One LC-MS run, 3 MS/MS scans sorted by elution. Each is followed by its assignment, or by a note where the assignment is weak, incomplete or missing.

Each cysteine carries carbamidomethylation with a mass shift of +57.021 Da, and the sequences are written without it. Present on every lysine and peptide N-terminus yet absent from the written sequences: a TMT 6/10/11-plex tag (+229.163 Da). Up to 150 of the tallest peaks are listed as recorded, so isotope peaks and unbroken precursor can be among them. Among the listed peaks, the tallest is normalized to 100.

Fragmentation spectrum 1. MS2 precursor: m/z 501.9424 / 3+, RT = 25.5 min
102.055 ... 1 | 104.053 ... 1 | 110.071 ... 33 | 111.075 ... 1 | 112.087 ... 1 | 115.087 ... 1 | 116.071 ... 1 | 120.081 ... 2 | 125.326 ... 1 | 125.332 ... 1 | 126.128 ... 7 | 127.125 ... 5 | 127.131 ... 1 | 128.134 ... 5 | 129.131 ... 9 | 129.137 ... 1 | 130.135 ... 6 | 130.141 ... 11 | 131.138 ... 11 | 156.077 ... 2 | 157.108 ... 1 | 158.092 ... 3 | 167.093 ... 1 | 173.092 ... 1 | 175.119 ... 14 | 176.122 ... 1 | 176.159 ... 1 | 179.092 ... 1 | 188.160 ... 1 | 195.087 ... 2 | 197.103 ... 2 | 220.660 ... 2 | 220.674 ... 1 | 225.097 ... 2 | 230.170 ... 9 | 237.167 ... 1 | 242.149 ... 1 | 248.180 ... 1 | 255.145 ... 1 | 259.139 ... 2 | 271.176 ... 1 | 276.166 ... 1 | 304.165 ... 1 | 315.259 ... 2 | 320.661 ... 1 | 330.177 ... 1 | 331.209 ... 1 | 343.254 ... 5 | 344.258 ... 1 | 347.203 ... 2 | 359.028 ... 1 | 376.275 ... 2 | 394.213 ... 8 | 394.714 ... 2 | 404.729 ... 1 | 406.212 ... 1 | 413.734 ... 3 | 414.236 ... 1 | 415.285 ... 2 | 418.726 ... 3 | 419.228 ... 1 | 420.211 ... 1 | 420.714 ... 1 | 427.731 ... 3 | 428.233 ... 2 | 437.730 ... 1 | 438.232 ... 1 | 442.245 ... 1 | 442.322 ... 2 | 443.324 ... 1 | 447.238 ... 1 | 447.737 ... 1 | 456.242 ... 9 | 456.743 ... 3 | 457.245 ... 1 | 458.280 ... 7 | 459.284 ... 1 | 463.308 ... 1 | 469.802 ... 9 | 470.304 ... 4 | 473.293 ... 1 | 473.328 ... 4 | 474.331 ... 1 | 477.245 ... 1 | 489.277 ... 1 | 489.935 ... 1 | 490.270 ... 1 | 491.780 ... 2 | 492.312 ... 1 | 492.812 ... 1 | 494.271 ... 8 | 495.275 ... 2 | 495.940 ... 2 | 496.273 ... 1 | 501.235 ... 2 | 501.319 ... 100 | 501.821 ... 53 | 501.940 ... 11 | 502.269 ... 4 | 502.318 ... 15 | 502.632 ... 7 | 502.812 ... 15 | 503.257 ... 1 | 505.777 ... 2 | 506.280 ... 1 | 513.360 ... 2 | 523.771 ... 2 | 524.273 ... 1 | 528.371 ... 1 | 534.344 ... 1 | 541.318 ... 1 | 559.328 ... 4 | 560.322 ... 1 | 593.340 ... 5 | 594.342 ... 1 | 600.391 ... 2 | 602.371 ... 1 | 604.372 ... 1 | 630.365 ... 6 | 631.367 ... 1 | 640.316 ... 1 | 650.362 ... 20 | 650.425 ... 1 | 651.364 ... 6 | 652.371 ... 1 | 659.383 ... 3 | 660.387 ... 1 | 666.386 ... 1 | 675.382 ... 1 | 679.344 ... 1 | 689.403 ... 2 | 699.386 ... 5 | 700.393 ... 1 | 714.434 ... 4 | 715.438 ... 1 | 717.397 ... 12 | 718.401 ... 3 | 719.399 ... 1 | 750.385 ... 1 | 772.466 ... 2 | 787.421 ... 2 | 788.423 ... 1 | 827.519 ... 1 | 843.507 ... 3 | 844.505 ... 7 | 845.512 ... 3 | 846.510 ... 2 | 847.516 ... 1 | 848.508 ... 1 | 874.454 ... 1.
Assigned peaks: y1 +R (175.119), y2 +T (276.166), y3 +A (347.203), y4 +F (494.271), y5 +V (593.340), y6 +G (650.362), y7 +H (787.421), y7++ (394.213), y8 +S (874.454), y8++ (437.730), y10++ +TA (523.771), b1 +L (343.254), b2 +D (458.280), b3 +T (559.328), b4 +A (630.365), b5 +S (717.397), b6++ +H (427.731), b7++ +G (456.242), b8++ +V (505.777), y1-H2O (157.108), y1-NH3 (158.092), y2-NH3 (259.139), y3-NH3 (330.177), y4-NH3 (477.245), b3-H2O (541.318), b5-H2O (699.386), b6-H2O++ (418.726), b7-H2O++ (447.238), a1 (315.259), a4 (602.371), a5 (689.403), p-H2O+++ (495.940), p+++ (501.940), int HG-CO (167.093), int TA (173.092), int HG (195.087), int SH-CO (197.103), int SH (225.097), int GVF (304.165), int VFAT (419.228), imm. H (110.071), imm. R-NH3 (112.087), imm. F (120.081), whole tag (230.170), reporter (126.128), reporter (127.125), reporter (127.131), reporter (128.134), reporter (129.131), reporter (129.137), reporter (130.135), reporter (130.141), reporter (131.138), imm. H 13C (111.075), y1 13C (176.122), b1 13C (344.258), y7++ 13C (394.714), b6++ 13C (428.233), y8++ 13C (438.232), b7-H2O++ 13C (447.737), b7++ 13C (456.743), b7++ 13C2 (457.245), b2 13C (459.284), y4 13C (495.275), p-H2O+++ 13C (496.273), b8++ 13C (506.280), y10++ 13C (524.273), y5 13C (594.342), b4 13C (631.367), y6 13C (651.364), y6 13C2 (652.371), b5-H2O 13C (700.393), b5 13C (718.401), b5 13C2 (719.399), y7 13C (788.423)
Top candidate: LDTASHGVFATR (confidence 99%)
Monoisotopic mass: 1502.8044 Da | Error: +0.6 ppm | Protein: tRNA (N6-threonylcarbamoyladenosine(37)-N6)-methyltransferase TrmO (tsaA, A0A6P1ZCM4)

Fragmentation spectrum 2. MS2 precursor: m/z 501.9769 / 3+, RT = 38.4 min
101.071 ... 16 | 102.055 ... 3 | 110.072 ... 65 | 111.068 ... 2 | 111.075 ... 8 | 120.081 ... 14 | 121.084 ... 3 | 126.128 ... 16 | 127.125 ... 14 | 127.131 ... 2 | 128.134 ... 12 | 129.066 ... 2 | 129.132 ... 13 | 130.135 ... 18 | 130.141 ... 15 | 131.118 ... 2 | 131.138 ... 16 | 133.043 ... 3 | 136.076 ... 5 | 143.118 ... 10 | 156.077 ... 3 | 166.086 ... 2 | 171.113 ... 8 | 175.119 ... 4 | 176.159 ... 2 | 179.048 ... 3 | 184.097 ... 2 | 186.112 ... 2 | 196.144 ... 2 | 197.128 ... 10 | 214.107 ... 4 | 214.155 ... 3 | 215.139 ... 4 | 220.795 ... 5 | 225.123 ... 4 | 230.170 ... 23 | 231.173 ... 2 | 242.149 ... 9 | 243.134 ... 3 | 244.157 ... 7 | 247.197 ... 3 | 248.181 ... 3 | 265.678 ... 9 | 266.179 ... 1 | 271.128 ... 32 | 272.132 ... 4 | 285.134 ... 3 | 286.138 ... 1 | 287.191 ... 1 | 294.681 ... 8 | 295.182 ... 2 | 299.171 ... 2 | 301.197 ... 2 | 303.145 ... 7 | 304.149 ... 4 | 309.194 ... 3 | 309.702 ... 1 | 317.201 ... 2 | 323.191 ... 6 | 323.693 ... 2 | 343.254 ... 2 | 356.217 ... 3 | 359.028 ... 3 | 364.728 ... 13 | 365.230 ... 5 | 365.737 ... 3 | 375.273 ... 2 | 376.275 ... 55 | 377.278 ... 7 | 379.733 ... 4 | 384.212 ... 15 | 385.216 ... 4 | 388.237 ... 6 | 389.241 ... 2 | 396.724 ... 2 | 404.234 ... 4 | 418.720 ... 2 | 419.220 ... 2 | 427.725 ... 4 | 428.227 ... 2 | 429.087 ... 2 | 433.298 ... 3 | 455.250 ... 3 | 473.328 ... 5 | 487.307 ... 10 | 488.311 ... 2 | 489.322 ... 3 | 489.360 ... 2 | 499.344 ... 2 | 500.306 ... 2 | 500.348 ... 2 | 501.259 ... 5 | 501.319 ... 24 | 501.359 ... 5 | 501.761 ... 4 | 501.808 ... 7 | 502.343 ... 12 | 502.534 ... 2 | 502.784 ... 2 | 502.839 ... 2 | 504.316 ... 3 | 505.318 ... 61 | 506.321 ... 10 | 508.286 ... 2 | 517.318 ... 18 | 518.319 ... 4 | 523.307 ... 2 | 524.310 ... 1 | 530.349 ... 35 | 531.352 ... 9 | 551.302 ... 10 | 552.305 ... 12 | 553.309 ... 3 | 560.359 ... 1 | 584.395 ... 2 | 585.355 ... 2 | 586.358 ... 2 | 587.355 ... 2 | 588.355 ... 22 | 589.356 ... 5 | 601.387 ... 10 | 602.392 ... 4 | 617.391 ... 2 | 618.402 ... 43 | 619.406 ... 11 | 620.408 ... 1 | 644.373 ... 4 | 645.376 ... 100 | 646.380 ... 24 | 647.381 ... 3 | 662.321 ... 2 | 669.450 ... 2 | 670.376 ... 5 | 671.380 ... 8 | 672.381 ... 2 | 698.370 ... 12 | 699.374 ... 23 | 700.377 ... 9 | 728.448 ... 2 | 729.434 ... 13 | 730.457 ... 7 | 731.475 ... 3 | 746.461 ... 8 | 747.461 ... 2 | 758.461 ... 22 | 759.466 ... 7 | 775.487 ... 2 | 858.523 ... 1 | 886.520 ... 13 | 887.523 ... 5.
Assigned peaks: y1 +K (376.275), y2 +E (505.318), y3 +L (618.402), y3++ (309.702), y4 +Q (746.461), b1 +S (317.201), b2 +S (404.234), b3 +L (517.318), b4 +A (588.355), b5 +G (645.376), b6 +L (758.461), b7 +Q (886.520), y2-H2O (487.307), y2-H2O++ (244.157), y4-H2O (728.448), y4-NH3 (729.434), y4-H2O++ (364.728), y9-H2O++ (585.355), a3 (489.322), a4 (560.359), a7 (858.523), int AG (129.066), int GL-CO (143.118), int GL (171.113), int LQ-CO (214.155), int LE-CO (215.139), int LE-H2O (225.123), int LQ (242.149), int LE (243.134), int GLQ (299.171), imm. Q (101.071), imm. E (102.055), whole tag (230.170), reporter (126.128), reporter (127.125), reporter (127.131), reporter (128.134), reporter (129.132), reporter (130.135), reporter (130.141), reporter (131.138), whole tag 13C (231.173), y4-H2O++ 13C (365.230), y1 13C (377.278), y2-H2O 13C (488.311), y2 13C (506.321), b3 13C (518.319), b4 13C (589.356), y3 13C (619.406), y3 13C2 (620.408), b5 13C (646.380), b5 13C2 (647.381), y4 13C (747.461), b6 13C (759.466), b7 13C (887.523)
Top candidate: SSLAGLQLEK (confidence 99%)
Monoisotopic mass: 1502.9074 Da | Error: +1.0 ppm

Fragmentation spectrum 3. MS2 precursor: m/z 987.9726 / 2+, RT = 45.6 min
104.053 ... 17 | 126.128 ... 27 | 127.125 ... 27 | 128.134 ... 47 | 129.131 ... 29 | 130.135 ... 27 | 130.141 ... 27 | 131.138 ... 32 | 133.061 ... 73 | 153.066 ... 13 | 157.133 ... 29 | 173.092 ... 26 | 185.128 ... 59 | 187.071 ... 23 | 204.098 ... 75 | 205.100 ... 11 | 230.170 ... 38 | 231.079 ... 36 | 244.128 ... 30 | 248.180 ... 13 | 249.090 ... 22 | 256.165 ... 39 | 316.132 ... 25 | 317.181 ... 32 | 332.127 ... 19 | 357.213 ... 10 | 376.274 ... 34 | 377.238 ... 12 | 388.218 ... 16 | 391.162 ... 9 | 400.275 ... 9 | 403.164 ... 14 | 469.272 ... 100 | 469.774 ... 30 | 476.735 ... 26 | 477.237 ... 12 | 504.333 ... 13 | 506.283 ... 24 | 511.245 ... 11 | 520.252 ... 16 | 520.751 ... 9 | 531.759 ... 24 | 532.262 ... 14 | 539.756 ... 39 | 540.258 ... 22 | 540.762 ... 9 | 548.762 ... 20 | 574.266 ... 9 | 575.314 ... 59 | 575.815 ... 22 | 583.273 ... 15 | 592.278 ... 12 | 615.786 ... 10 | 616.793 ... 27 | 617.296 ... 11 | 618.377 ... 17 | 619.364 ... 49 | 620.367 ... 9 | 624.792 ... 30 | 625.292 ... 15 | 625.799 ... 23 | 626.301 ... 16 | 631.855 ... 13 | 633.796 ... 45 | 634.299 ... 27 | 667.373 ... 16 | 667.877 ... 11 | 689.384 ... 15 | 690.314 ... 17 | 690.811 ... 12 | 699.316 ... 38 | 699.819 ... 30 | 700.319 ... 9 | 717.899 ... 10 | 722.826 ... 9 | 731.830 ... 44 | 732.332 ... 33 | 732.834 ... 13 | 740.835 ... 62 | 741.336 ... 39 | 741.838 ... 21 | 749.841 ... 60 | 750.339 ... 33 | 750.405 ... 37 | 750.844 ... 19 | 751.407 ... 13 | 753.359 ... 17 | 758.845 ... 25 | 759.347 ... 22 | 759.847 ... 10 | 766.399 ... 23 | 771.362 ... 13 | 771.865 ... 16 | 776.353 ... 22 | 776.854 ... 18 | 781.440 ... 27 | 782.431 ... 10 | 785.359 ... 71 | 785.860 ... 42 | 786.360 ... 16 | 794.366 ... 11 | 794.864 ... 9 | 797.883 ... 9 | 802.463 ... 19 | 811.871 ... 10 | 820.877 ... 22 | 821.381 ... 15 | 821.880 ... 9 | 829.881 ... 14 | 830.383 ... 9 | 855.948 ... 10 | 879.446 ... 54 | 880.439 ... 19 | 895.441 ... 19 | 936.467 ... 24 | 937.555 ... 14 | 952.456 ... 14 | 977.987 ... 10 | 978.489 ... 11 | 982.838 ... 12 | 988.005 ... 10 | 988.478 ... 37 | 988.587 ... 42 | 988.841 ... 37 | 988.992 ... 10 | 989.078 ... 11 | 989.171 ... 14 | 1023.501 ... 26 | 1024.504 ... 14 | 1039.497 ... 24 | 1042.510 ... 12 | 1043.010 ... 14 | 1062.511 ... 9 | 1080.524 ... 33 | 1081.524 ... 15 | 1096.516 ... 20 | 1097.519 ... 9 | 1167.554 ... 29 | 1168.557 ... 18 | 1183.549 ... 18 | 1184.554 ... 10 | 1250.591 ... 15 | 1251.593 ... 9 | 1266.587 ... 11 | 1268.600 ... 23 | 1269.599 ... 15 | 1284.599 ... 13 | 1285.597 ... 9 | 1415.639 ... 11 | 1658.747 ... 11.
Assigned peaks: y1 +N (133.061), y2 +A (204.098), y3 +L (317.181), y4 +A (388.218), b1 +F (377.238), b2 +E (506.283), b3 +L (619.364), b4 +M(ox) (766.399), b5 +E (895.441), b6 +G (952.456), b7 +S (1039.497), b8 +G (1096.516), b9 +S (1183.549), b10 +T (1284.599), b11 +M (1415.639), b14 +TAA (1658.747), y2-NH3 (187.071), b10-H2O (1266.587), int TAA (244.128), int AAL (256.165), int TAAL (357.213), imm. M (104.053), whole tag (230.170), reporter (126.128), reporter (127.125), reporter (128.134), reporter (129.131), reporter (130.135), reporter (130.141), reporter (131.138), y2 13C (205.100), b3 13C (620.367), b8 13C (1097.519), b9 13C (1184.554), b10 13C (1285.597)
Top candidate: FELM(ox)EGSGSTMTAALAN (confidence 80%); else FELMEGSGSTM(ox)TAALAN (confidence 15%)
Positional isomers that this scan does not fully resolve.

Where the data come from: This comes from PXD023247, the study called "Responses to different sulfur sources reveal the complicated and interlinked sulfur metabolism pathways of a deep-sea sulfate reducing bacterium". Taxon: Oceanidesulfovibrio marinus. Digestion: trypsin. How were the spectra acquired? On Q Exactive Plus, using HCD.